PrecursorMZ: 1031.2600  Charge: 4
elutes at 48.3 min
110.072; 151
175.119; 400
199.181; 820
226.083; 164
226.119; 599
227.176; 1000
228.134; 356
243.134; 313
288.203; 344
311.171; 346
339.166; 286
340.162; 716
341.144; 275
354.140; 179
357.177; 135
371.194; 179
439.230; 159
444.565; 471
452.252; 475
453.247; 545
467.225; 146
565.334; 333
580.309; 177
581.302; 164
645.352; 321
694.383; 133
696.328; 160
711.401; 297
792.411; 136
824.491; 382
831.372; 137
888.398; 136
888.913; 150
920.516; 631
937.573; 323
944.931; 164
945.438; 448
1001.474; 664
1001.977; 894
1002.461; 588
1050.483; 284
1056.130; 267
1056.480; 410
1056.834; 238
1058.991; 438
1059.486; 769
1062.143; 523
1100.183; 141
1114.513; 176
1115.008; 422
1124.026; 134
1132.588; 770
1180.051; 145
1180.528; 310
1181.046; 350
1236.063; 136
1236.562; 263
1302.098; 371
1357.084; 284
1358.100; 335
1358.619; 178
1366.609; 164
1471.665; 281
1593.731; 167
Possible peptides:
#1 LLEQGGILPQNIQDQNQDLNLC[+57.0215]TSC[+57.0215]HPDKFFSHVR 0.90
Cleavages seen: 11 of 34 | Protein's organism: Homo sapiens | Neutral mass: 4121.011 Da | Stretches of unproven order: E3-I7, P9-D14, Q15-N16, Q17-D18, L19-H26, P27-D28, F31-V34
Peak assignments: {"imm. H": 110.072, "y1": 175.119, "a2": 199.181, "b2": 227.176, "GGI internal": 228.134, "PQN internal": 340.162, "IQD internal": 357.177, "LEQ internal": 371.194, "y7-NH3++": 452.252, "LPQN internal": 453.247, "b6-H2O": 580.309, "b6-NH3": 581.302, "y5": 645.352, "b7-NH3": 694.383, "PQNIQD internal": 696.328, "b7": 711.401, "y6": 792.411, "b8": 824.491, "y7": 920.516, "y17-H2O++": 1050.483, "y17++": 1059.486, "y27+++": 1100.183, "y9": 1132.588, "y19++": 1181.046, "y21++": 1302.098, "y24-NH3++": 1471.665}

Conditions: Species sampled: Homo sapiens. The peptide ions were fragmented by HCD.